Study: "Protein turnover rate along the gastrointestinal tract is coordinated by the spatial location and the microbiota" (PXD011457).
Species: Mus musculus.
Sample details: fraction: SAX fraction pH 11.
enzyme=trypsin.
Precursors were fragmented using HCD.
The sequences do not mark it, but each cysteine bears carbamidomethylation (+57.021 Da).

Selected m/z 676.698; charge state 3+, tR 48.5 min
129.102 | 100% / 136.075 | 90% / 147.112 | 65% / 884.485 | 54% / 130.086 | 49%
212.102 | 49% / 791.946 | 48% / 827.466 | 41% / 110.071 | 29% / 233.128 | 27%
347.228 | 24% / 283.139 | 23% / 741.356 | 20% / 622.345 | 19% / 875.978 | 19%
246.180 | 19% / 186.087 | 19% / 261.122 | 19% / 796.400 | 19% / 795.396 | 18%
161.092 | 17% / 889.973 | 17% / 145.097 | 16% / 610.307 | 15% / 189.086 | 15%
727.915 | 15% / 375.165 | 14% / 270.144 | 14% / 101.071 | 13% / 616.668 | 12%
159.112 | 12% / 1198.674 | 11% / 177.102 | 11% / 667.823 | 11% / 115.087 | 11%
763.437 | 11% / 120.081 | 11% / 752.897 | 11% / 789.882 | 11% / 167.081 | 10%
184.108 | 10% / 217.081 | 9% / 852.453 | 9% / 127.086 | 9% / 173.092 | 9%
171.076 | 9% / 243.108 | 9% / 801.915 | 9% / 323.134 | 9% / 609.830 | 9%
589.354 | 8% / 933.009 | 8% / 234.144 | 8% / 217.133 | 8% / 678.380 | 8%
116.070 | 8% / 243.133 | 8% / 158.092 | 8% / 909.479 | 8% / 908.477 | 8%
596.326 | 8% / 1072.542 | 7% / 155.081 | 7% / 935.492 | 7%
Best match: YPNAGAGAKPREQVLETVK
Conf.: 90%
Elemental formula: C89H146N26O28
Calculated monoisotopic mass: 2027.0800 Da
Bond coverage: 11 of 18
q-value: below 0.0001
Taxon: Mus musculus
Measured neutral mass: 2027.072 Da
Annotated peaks:
101.071  Imm-Q
129.102  y1-H2O
130.086  y1-NH3
136.075  Imm-Y
147.112  y1
158.092  int NA-CO
184.108  int PN-CO
186.087  int NA
212.102  int PN
233.128  a2
243.108  int NAG
243.133  int LE
246.180  y2
261.122  b2
283.139  int PNA
347.228  y3
375.165  b3
589.354  y5
622.345  y18³⁺
727.915  y13²⁺
763.437  y14²⁺
791.946  y15²⁺
827.466  y16²⁺
875.978  y17-NH3²⁺
884.485  y17²⁺
933.009  y18²⁺
1198.674  y10